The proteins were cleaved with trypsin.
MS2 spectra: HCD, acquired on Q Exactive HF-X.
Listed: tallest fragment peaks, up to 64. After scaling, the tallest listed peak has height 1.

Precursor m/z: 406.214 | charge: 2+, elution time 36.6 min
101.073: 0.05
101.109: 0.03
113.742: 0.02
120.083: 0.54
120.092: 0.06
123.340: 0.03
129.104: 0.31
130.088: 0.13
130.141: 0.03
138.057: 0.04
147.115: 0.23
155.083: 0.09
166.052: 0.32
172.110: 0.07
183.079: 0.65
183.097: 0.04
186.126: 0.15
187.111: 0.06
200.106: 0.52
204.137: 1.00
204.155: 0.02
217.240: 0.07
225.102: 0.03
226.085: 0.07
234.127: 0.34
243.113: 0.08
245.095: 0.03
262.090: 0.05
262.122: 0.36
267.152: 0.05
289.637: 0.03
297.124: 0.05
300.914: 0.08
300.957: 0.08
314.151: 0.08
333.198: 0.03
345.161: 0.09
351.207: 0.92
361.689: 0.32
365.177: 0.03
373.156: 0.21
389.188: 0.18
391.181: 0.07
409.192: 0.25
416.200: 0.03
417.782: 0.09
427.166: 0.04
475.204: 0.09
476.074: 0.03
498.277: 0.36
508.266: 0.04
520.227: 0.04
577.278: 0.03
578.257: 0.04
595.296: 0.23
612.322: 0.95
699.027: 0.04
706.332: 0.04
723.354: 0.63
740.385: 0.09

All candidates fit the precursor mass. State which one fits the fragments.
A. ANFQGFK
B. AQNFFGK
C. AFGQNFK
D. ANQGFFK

The answer is AQNFFGK, option B. Matches among the b and y ions: 3 for A, 8 for B, 2 for C and 4 for D.

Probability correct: 0.99
Identified fragments:
| m/z | ion |
|---|---|
| 101.073 | immonium Q |
| 101.109 | immonium K |
| 120.083 | immonium F |
| 129.104 | y1-18 |
| 130.088 | y1-17 |
| 147.115 | y1 |
| 172.110 | a2 |
| 183.079 | b2-17 |
| 186.126 | y2-18 |
| 187.111 | y2-17 |
| 200.106 | b2 |
| 204.137 | y2 |
| 234.127 | internal-NF-28 |
| 243.113 | internal-QN |
| 262.122 | internal-NF |
| 297.124 | b3-17 |
| 314.151 | b3 |
| 333.198 | y3-18 |
| 351.207 | y3 |
| 409.192 | internal-NFF |
| 498.277 | y4 |
| 595.296 | y5-17 |
| 612.322 | y5 |
| 723.354 | y6-17 |
| 740.385 | y6 |